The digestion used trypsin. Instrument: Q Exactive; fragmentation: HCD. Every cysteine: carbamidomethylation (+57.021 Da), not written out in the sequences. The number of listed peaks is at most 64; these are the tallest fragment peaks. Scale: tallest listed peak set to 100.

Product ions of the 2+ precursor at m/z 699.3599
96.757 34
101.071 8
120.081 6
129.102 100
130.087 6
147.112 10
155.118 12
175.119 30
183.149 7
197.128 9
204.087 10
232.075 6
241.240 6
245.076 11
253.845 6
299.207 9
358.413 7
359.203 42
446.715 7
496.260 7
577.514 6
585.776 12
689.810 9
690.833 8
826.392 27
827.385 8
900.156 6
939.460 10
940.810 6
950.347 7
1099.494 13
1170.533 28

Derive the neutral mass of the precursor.
Take the m/z, subtract 1.00728, multiply what remains by 2, and you get 1396.705 Da.

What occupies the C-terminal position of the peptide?
The residue is arginine (R).

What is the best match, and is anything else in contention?
KVACIGSWHPSR
P(correct): 0.99

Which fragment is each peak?
175.119 -> y1 | 359.203 -> y3 | 496.260 -> y4 | 826.392 -> y7 | 1099.494 -> y9 | 1170.533 -> y10 | 585.776 -> y10^2+ | 299.207 -> b3

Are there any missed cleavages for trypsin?
1, after K1.

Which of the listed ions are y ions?
y1, y3, y4, y7, y9 and y10.